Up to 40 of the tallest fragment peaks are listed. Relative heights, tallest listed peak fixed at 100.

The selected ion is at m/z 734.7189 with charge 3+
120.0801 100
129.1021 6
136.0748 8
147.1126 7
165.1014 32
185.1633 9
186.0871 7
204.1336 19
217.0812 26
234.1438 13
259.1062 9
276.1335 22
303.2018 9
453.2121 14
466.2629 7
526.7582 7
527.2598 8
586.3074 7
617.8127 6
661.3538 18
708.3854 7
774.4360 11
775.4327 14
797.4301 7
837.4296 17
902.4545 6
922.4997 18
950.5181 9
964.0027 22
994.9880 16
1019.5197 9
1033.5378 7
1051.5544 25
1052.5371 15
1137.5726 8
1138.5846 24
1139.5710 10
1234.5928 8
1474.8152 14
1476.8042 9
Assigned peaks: {"imm F": 120.0801, "y1-H2O": 129.1021, "imm Y": 136.0748, "y1": 147.1126, "y2": 204.1336, "int(DT)": 217.0812, "b2-NH3": 259.1062, "b2": 276.1335, "y3": 303.2018, "y4": 466.2629, "b9²⁺": 526.7582, "b9²⁺ M+1": 527.2598, "b11-H2O²⁺": 617.8127, "y6": 708.3854, "y14-H2O²⁺": 797.4301, "y7": 837.4296, "y8": 950.5181, "y17²⁺": 964.0027, "b18-H2O²⁺": 1019.5197, "y9-H2O": 1033.5378, "y9": 1051.5544, "y13": 1474.8152}
Plausible peptides:
#1 FQDTVHPLNVTLEELYVGK (99%)
Modifications: none
Intensity explained: 60%
Measured neutral mass: 2201.135 Da
Residues whose order the peaks leave open: F1-Q2, D3-H6, P7-N9, E14-L15

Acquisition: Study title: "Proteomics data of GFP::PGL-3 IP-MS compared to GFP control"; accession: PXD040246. Species sampled: Caenorhabditis elegans. Recorded for this sample: material: embryos; treatment: heat stress (26 °C); extract: GFP-Trap immunoprecipitation. For digestion, trypsin was used. Data were collected with HCD fragmentation on Orbitrap Exploris 480.